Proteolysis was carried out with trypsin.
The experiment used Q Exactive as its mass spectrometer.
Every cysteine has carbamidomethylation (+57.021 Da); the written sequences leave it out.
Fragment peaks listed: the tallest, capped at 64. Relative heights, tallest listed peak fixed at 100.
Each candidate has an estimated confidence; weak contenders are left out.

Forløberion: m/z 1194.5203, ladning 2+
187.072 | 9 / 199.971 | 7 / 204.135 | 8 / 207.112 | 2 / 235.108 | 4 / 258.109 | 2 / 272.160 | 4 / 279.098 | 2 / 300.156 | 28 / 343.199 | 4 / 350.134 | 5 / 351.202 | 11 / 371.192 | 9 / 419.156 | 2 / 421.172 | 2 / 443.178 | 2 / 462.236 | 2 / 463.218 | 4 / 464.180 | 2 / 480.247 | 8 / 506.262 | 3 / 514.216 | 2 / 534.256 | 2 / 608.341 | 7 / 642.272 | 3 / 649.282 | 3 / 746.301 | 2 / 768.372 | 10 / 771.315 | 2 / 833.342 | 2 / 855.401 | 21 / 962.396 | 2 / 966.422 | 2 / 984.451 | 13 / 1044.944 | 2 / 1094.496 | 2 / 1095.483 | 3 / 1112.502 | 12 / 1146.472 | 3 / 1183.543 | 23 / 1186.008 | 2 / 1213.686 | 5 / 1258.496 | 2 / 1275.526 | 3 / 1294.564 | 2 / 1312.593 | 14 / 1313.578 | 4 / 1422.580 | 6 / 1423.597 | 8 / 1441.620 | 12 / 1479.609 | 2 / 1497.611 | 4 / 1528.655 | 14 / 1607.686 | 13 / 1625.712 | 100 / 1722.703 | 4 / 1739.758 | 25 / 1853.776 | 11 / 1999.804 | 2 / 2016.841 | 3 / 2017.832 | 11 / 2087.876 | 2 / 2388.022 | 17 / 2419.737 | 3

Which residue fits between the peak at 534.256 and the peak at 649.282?
That is a gap of 115.026, so it matches aspartate (D) (residue mass 115.027).

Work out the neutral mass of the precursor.
Mass (neutral) 2387.026 Da, computed as (m/z − 1.00728) × 2.

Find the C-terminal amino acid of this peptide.
Lysine, written K.

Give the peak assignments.
- 187.072: b2
- 204.135: y2
- 207.112: int(AY-CO)
- 235.108: int(AY)
- 258.109: int(QE)
- 272.160: a3
- 279.098: int(YD)
- 300.156: b3
- 343.199: a4
- 350.134: int(AYD)
- 351.202: y3
- 371.192: b4
- 443.178: int(PSEE)
- 462.236: y4-H2O
- 463.218: y4-NH3
- 464.180: int(AYDN)
- 480.247: y4
- 506.262: a5
- 514.216: int(PSEEA)
- 534.256: b5
- 608.341: y5
- 642.272: int(PSEEAQ)
- 649.282: b6
- 746.301: b7-NH3
- 768.372: y6
- 855.401: y7
- 984.451: y8
- 1044.944: y18++
- 1094.496: y9-H2O
- 1095.483: y9-NH3
- 1112.502: y9
- 1183.543: y10
- 1186.008: parent-NH3++
- 1294.564: y11-H2O
- 1312.593: y11
- 1441.620: y12
- 1528.655: y13
- 1607.686: y14-H2O
- 1625.712: y14
- 1739.758: y15
- 2017.832: y17
- 2388.022: parent

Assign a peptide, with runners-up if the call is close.
1. GEIAYDNPSEEAQESCKEFGK [very high]

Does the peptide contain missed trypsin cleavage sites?
Total missed: 1 (after K17).

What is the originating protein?
Flavodoxin (fldA, A0A0B7GTZ1, Treponema phagedenis), residues 122 to 142.

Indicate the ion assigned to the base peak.
You are looking at y14 at m/z 1625.712, which corresponds to the last 14 residues (PSEEAQESCKEFGK), charge 1+.

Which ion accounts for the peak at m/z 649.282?
Peak at m/z 649.282, assigned b6: the first 6 residues (GEIAYD), charge 1+.